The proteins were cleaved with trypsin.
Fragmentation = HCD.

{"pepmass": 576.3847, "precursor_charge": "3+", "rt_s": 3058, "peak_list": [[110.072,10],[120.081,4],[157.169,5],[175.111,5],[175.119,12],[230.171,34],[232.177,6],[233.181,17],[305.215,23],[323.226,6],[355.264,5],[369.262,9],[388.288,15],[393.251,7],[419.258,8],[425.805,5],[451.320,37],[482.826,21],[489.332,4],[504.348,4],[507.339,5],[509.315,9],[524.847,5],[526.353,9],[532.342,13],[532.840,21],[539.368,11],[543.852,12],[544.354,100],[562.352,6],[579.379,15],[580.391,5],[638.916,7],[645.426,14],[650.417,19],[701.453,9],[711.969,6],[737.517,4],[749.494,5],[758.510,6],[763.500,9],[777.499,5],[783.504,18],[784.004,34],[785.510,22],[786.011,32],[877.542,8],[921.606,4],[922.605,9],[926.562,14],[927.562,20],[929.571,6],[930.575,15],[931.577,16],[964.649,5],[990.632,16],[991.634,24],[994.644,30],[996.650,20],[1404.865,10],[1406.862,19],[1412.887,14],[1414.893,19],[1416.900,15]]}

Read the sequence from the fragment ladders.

The neutral mass is 1726.132 Da for the 3+ precursor at m/z 576.3847.

y ions: C-terminus first, starting mass water plus a proton (19.018):
y1 451.320: +432.302 = K(+304.21)
y2 579.379: +128.059 = Q
y3 650.417: +71.038 = A
y4 763.500: +113.083 = L/I
y5 877.542: +114.042 = N
y6 990.632: +113.090 = L/I
From the final y ion to the full peptide (MH+): 736.51 = K(+304.21) with the terminal +304.21

Reading from the N-terminal end, the b series starts at a proton (1.007):
b1 737.517: +736.510 = K(+304.21) with the terminal +304.21
b3 964.649: +227.132 = a gap, perhaps A + R, or L/I + N, or Q + V

This spectrum was matched to [TMTpro]-K[TMTpro]LNLAQK[TMTpro], which has a computed mass of 1726.129 Da. These steps cannot tell L from I.

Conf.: 0.99
Assigned peaks: 451.320: y1; 579.379: y2; 650.417: y3; 763.500: y4; 877.542: y5; 990.632: y6; 737.517: b1; 369.262: b1++; 425.805: b2++; 964.649: b3; 482.826: b3++; 539.368: b4++; 638.916: b6++; 562.352: y2-NH3; 305.215: cleaved tag